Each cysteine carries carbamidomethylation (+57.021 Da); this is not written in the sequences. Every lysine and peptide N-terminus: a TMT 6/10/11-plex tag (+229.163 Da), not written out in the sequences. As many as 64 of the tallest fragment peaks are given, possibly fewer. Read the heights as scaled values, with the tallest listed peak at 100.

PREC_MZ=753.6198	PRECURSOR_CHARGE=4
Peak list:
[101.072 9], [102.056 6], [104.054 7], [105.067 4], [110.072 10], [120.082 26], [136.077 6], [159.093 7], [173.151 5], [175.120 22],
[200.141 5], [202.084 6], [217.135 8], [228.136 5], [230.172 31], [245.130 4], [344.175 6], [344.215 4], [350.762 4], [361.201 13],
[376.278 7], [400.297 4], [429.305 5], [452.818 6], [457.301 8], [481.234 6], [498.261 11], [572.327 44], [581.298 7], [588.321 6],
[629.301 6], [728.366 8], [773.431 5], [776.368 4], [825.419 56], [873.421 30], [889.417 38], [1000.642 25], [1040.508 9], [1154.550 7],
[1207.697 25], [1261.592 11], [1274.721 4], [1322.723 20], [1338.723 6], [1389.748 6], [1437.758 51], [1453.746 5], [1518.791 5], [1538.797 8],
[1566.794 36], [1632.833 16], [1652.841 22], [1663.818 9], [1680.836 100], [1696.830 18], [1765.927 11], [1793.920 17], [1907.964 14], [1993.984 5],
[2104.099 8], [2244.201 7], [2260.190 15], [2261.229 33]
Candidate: GGLDFM[Oxidation]KDDENINSQPFMHWR, probability 0.70 or GGLDFMKDDENINSQPFM[Oxidation]HWR, probability 0.15 or GGLDFMKDDENINSQP[Oxidation]FMHWR, probability 0.10
Peak identities for the first candidate: 101.072 is imm(Q) | 102.056 is imm(E) | 104.054 is imm(M) | 110.072 is imm(H) | 120.082 is imm(F) | 159.093 is imm(W) | 175.120 is y1 | 230.172 is tag ion | 344.175 is y2-NH3 | 344.215 is b2 | 361.201 is y2 | 429.305 is a3 | 457.301 is b3 | 481.234 is y3-NH3 | 498.261 is y3 | 572.327 is b4 | 588.321 is int KDD | 629.301 is y4 | 776.368 is y5 | 873.421 is y6 | 1274.721 is b8-CH4SO | 1338.723 is b8 | 1389.748 is b9-CH4SO | 1453.746 is b9 | 1518.791 is b10-CH4SO | 1632.833 is b11-CH4SO | 1696.830 is b11 | 1993.984 is b14-NH3

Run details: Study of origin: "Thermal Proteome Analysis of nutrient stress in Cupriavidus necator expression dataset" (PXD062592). The sample was obtained from Cupriavidus necator H16. The study examines how Cupriavidus necator H16 responds to nitrogen limitation, which induces PHA bioplastic production. Cells were grown 48 h in minimal gluconate medium with full or limited ammonium. They were compared by expression proteomics and by TMT-labelled thermal proteome profiling of intact cells across a heat gradient. Experimental condition: strain: H16; material: cells. Enzyme: trypsin. Spectrometer: Q Exactive. These are deconvoluted peaks, so an ion of higher charge, the precursor included, can appear at its 1+ m/z.